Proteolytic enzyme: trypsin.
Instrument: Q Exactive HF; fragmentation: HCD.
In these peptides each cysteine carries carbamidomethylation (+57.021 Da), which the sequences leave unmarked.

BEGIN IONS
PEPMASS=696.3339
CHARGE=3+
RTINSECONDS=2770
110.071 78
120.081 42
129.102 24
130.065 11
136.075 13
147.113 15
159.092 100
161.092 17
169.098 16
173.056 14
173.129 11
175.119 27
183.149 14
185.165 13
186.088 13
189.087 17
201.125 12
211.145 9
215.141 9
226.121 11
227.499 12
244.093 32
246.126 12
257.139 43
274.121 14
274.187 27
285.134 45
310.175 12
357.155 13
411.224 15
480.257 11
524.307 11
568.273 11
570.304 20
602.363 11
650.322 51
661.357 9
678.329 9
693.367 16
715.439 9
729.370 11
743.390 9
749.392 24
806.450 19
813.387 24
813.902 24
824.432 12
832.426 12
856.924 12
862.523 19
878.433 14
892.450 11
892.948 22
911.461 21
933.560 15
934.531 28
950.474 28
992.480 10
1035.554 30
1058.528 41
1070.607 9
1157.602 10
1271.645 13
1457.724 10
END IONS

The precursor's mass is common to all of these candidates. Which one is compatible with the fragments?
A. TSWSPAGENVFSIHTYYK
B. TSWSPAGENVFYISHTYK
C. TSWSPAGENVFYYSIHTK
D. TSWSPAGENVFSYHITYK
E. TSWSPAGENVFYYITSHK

D, sequence TSWSPAGENVFSYHITYK. Matched b and y ion counts: 12 for A, 12 for B, 10 for C, 15 for D and 10 for E.

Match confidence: 99%
Peak assignments: imm. W 159.092 | imm. H 110.071 | imm. F 120.081 | y8 1058.528 | internal EN 244.093 | y14 2+ 813.387 | y1-H2O 129.102 | y7 911.461 | y9-H2O 2+ 570.304 | b2 189.087 | a2 161.092 | internal PA 169.098 | y1 147.113 | y3 411.224 | internal SW 274.121 | y10 1271.645 | imm. Y 136.075 | b3-H2O 357.155 | y6 824.432 | internal SW-CO 246.126 | y2 310.175 | y15 2+ 856.924 | internal PAGENV 568.273 | y4 524.307 | internal PAG 226.121 | y12 2+ 729.370 | y12 1457.724 | y9 1157.602 | y5 661.357 | internal IT 215.141